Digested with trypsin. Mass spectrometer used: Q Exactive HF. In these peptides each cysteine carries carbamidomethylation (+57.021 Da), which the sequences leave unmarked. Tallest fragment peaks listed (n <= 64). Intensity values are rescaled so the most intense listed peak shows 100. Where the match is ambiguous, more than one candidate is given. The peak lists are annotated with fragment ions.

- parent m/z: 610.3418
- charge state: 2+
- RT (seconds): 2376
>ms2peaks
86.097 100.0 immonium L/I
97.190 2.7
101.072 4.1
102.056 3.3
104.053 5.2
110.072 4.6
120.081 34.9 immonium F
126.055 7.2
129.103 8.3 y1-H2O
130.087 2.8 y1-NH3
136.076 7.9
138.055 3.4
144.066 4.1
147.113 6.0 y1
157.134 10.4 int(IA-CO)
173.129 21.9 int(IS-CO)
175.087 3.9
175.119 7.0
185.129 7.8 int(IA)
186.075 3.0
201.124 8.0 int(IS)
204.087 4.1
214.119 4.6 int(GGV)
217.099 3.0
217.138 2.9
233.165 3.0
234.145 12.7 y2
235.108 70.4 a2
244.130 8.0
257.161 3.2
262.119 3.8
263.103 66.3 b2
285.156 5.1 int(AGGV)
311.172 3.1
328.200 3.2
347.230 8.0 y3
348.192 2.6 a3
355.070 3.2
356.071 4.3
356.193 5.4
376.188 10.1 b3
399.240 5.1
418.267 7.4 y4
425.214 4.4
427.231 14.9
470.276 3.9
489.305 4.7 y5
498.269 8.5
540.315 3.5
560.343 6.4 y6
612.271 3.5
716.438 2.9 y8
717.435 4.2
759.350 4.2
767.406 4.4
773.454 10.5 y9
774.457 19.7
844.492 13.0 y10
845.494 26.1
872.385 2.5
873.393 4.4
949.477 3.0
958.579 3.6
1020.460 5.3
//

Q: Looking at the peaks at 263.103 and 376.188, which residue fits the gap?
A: Gap: 113.085 | Match: leucine or isoleucine (L/I) | Residue mass: 113.084

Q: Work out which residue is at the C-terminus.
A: That is lysine (K).

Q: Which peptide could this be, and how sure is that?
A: DFIAGGVAAAISK
Confidence in the match: 99%